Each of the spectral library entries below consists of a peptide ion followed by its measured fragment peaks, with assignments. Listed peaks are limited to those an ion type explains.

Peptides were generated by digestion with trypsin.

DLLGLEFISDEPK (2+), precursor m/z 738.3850
* 102.055, 0.132 = Imm-E
* 120.080, 0.711 = Imm-F
* 201.123, 1.000 = a2
* 229.122, 0.695 = b2
* 399.228, 0.226 = b4
* 575.265, 0.460 = y5
* 688.354, 0.263 = y6
* 835.424, 0.347 = y7
* 964.465, 0.540 = y8
* 1134.572, 0.716 = y10
* 1247.659, 0.184 = y11
Confidence: firm

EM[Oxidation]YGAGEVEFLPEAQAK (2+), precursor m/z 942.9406
* 120.081, 0.059 = Imm-F
* 129.102, 1.000 = y1-H2O
* 136.076, 0.177 = Imm-Y
* 201.123, 0.097 = y2-NH3
* 218.150, 0.059 = y2
* 259.074, 0.124 = b2-H2O
* 277.088, 0.154 = b2
* 422.140, 0.098 = b3-H2O
* 426.200, 0.071 = PEAQ internal
* 479.159, 0.226 = b4-H2O
* 550.193, 0.087 = b5-H2O
* 643.341, 0.742 = y6
* 756.427, 0.178 = y7
* 903.489, 0.173 = y8
* 1032.539, 0.218 = y9
* 1131.601, 0.186 = y10
* 1260.637, 0.063 = y11
* 1317.673, 0.226 = y12
* 1445.732, 0.077 = y14
Confidence: firm

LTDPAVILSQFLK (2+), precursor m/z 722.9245
* 120.081, 1.000 = Imm-F
* 147.113, 0.294 = y1
* 197.128, 0.315 = b2-H2O
* 215.137, 0.233 = b2
* 268.168, 0.278 = PAV internal
* 284.125, 0.261 = DPA internal
* 312.160, 0.219 = b3-H2O
* 330.168, 0.101 = b3
* 381.252, 0.106 = PAVI internal
* 383.193, 0.125 = DPAV internal
* 407.267, 0.095 = y3
* 476.248, 0.078 = LSQF internal
* 498.256, 0.102 = b5
* 597.329, 0.111 = b6
* 622.352, 0.396 = y5
* 735.435, 0.656 = y6
* 848.528, 0.986 = y7
* 947.597, 0.492 = y8
* 1018.629, 0.363 = y9
* 1115.688, 0.886 = y10
* 1230.708, 0.259 = y11
Confidence: firm